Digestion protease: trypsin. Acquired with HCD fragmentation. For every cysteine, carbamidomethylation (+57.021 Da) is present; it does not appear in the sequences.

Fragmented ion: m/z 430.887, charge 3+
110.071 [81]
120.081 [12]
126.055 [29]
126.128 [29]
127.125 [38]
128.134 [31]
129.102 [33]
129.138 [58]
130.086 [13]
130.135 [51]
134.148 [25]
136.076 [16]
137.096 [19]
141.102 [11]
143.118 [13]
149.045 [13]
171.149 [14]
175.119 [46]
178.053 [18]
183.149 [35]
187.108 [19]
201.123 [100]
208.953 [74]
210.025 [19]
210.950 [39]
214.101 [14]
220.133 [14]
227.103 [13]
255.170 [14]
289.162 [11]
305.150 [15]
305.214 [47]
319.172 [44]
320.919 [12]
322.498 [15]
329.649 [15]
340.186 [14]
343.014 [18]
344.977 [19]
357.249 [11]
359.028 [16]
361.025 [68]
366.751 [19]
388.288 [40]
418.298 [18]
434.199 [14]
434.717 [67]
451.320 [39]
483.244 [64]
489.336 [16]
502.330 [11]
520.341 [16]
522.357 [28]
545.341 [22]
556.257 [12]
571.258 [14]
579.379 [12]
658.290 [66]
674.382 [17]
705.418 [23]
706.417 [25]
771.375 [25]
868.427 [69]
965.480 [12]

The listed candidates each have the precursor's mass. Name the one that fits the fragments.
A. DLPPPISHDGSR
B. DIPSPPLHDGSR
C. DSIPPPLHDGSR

A
Per candidate, the matched b and y ions number 11 for A, 6 for B and 4 for C.

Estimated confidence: 99%
Explained peaks: [(175.119, "y1"), (319.172, "y3"), (434.199, "y4"), (571.258, "y5"), (658.290, "y6"), (329.649, "y6++"), (771.375, "y7"), (868.427, "y8"), (434.717, "y8++"), (965.480, "y9"), (483.244, "y9++"), (322.498, "y9+++"), (201.123, "a2"), (110.071, "immonium H")]